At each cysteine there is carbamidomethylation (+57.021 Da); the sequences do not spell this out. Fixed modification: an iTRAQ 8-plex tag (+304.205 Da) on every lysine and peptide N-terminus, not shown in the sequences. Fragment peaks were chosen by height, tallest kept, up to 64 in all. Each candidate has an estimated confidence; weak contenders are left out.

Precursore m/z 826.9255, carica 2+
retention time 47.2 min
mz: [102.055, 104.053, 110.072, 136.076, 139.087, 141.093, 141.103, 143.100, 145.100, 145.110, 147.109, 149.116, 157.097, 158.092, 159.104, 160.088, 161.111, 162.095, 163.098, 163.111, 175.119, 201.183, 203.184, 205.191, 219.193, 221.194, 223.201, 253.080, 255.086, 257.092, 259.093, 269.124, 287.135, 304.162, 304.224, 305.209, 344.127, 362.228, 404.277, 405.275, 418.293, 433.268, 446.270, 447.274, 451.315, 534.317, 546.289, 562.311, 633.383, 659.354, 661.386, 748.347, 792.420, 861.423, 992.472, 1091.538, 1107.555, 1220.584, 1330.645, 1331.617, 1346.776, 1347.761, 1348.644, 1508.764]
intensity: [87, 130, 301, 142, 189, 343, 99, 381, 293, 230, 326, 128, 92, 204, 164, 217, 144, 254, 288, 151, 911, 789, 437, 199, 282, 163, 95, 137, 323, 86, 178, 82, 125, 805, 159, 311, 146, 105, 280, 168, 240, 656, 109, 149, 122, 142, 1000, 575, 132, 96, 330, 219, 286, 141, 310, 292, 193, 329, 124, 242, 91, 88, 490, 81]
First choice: QEVMISDLEER (confidence 0.99)
Modified residues: only the fixed ones; Formula: C62[13C]7H117N18[15N]O25S; Theoretical neutral mass: 1651.8394 Da; Precursor error: -1.8 ppm; Matched intensity: 44%; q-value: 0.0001; Protein match: Myosin-10 (MYH10, P35580); Residues: 1032-1042; Organism: Homo sapiens; Stretches of unproven order: S6-D7, L8-E9
Fragment assignments: y1 (175.119); y2 (304.162); y4 (546.289); y6 (748.347); y7 (861.423); y8 (992.472); y9 (1091.538); y10 (1220.584); b1 (433.268); b2 (562.311); b3 (661.386); b4 (792.420); b7 (1107.555); y1-NH3 (158.092); y2-NH3 (287.135); a1 (405.275); a2 (534.317); a3 (633.383); internal EE (259.093); imm E (102.055); imm M (104.053)

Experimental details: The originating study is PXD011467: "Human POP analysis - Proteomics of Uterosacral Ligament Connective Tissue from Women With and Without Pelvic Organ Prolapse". The sample was obtained from Homo sapiens. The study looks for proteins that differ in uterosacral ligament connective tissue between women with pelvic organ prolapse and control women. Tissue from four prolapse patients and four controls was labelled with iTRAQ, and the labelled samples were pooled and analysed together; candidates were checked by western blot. Recorded for this sample: material: uterosacral ligament connective tissue. Enzyme used for proteolysis: trypsin. For these measurements the instrument was Q Exactive.